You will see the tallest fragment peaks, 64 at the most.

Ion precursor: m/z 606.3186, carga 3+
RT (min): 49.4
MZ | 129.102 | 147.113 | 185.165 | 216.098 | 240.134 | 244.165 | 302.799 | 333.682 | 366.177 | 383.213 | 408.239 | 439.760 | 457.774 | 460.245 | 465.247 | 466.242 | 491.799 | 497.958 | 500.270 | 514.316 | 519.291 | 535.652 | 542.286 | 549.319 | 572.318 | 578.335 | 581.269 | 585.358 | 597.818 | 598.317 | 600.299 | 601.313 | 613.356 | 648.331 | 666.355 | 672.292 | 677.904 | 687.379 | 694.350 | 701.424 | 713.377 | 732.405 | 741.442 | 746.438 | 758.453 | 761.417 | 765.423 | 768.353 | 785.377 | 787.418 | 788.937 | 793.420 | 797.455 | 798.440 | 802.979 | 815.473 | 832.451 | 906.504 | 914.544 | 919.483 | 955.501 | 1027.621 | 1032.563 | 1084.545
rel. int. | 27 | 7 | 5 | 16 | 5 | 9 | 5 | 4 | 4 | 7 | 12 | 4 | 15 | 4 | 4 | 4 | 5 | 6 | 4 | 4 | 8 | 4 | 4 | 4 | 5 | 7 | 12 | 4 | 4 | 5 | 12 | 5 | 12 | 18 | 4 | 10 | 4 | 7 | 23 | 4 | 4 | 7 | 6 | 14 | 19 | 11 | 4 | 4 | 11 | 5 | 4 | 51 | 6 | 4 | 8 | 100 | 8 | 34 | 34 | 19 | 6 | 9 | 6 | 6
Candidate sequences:
#1 NEKDNALLSAIEESRK (0.99)
PTMs: none; Formula: C75H129N23O29; Matched intensity: 22%; Backbone bonds with an ion: 9 of 15; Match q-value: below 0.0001; Organism: Mus musculus; Precursor neutral mass: 1815.934 Da; Order not fixed by the main ion series: N1-E2, K3-A6, E13-R15
Annotated peaks: 129.102 -> y1-H2O, 147.113 -> y1, 216.098 -> a2, 460.245 -> y8++, 519.291 -> y4, 648.331 -> y5, 672.292 -> b6, 761.417 -> y6, 768.353 -> b7-NH3, 785.377 -> b7, 787.418 -> y14++, 832.451 -> y7, 919.483 -> y8, 1032.563 -> y9

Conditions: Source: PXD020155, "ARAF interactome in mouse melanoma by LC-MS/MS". The biological source of the sample is Mus musculus. The sample: strain: NRAS-mutated mouse melanoma cells; material: cultured melanoma cells; medium: HAM F-12 with 10% fetal bovine serum; extract: anti-ARAF immunoprecipitation, on-bead tryptic digest. Enzyme: trypsin. Acquisition: HCD on Q Exactive HF-X.